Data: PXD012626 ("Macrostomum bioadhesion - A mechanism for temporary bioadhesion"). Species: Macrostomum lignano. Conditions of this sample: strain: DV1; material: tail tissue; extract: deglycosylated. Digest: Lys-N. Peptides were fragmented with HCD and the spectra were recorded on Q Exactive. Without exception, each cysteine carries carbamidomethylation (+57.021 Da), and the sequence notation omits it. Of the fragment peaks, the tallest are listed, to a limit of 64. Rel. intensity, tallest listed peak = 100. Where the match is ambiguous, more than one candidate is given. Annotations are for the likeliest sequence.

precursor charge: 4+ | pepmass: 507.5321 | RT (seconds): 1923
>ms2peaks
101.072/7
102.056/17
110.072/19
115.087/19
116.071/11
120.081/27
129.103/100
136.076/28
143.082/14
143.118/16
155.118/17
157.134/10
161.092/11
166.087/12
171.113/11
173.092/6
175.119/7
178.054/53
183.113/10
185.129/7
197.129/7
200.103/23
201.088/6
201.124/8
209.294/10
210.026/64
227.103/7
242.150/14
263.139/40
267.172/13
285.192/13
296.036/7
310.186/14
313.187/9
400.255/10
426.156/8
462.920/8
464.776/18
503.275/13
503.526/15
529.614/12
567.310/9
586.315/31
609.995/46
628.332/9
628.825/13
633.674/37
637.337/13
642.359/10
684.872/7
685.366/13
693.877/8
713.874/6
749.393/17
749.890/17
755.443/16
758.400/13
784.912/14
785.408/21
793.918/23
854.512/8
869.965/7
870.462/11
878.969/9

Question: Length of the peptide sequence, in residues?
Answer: 18 residues long.

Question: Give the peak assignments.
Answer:
y6++ 400.255
y6+++ 267.172
y7++ +E 464.776
y7+++ 310.186
y10++ +TED 637.337
y11++ +L 693.877
y11+++ 462.920
y12++ +E 758.400
y13++ +A 793.918
y13+++ 529.614
y14+++ +L 567.310
y15++ +G 878.969
y15+++ 586.315
y16+++ +A 609.995
y17+++ +A 633.674
y10-H2O++ 628.332
y10-NH3++ 628.825
y11-H2O++ 684.872
y11-NH3++ 685.366
y12-H2O++ 749.393
y12-NH3++ 749.890
y13-H2O++ 784.912
y13-NH3++ 785.408
y15-H2O++ 869.965
y15-NH3++ 870.462
b2-NH3 183.113
precursor-NH3++++ 503.275
internal-AAG 200.103
internal-AGL 242.150
internal-AAGL 313.187
imm Q 101.072
imm E 102.056
precursor-NH3++++ isotope 503.526

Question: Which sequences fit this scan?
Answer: KAAGLAELTEDERRQLRA
ID confidence: confident, 99%

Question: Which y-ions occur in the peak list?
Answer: y6, y7, y10, y11, y12, y13, y14, y15, y16 and y17.

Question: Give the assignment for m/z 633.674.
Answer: The ion at m/z 633.674 is y17+++, corresponding to the last 17 residues (AAGLAELTEDERRQLRA), charge 3+.

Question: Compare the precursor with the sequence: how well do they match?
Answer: Calculated m/z: 507.5303; error: +3.6 ppm.